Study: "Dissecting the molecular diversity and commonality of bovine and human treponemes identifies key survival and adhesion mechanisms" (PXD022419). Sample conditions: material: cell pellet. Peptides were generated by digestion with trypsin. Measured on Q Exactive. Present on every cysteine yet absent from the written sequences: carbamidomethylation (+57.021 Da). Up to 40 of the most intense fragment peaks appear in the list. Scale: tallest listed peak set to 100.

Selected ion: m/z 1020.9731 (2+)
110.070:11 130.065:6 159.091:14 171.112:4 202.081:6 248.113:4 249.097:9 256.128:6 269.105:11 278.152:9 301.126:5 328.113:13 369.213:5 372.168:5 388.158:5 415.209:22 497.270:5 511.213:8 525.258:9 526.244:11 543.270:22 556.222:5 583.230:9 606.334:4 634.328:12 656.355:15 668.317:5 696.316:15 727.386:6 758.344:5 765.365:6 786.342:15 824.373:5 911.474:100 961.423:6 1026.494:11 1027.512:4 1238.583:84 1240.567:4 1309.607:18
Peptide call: LGSSSNWAPDDPSAIQHMK [99%]
Modified residues: none
Error: -2.7 ppm
Cleavages seen: 10 of 18
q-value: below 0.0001
Order not shown by the fragments: L1-G2, S3-W7, P9-D10, P12-S13, M18-K19
Ion assignments: 110.070 [H immonium]; 159.091 [W immonium]; 171.112 [b2]; 202.081 [internal-SN]; 256.128 [internal-PSA]; 269.105 [internal-HM]; 278.152 [y2]; 301.126 [internal-NW]; 328.113 [internal-PDD]; 369.213 [internal-PSAI]; 372.168 [internal-NWA]; 388.158 [internal-SNW]; 415.209 [y3]; 497.270 [internal-PSAIQ]; 525.258 [y4-H2O]; 526.244 [y4-NH3]; 543.270 [y4]; 583.230 [internal-PDDPSA]; 634.328 [internal-PSAIQH]; 656.355 [y5]; 727.386 [y6]; 786.342 [b8-NH3]; 911.474 [y8]; 1026.494 [y9]; 1238.583 [y11]; 1309.607 [y12]